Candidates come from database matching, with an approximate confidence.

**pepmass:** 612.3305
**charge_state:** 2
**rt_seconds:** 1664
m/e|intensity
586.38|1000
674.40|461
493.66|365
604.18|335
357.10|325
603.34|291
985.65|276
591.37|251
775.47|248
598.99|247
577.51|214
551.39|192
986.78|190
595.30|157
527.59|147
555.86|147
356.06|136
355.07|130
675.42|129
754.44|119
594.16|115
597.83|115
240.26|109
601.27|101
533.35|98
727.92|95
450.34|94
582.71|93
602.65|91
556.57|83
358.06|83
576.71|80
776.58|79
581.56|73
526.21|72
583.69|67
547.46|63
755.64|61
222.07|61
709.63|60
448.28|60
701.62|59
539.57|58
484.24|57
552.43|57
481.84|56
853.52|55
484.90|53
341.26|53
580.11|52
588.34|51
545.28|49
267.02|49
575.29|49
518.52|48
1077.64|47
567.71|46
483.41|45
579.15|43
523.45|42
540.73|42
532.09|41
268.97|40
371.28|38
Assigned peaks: 591.37 is y4, 754.44 is y5, 853.52 is y6, 527.59 is y8^2+, 555.86 is y9^2+, 371.28 is b4, 1077.64 is b9, 603.34 is parent-18^2+, 604.18 is parent-17^2+, 755.64 is y5 13C
Peptide: IGAEVYH[Carbamidomethyl]HLK
Confidence: speculative
Lower-ranked matches: IGAEVYHH[Carbamidomethyl]LK [speculative]

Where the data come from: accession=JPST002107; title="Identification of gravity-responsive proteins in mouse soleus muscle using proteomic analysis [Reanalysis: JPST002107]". Sampled organism(s): Mus musculus. Proteins were cut into peptides with trypsin. Peptides were fragmented with CID and the spectra were recorded on LTQ Orbitrap Elite. Low-resolution MS/MS; allow 0.5 m/z on fragment masses.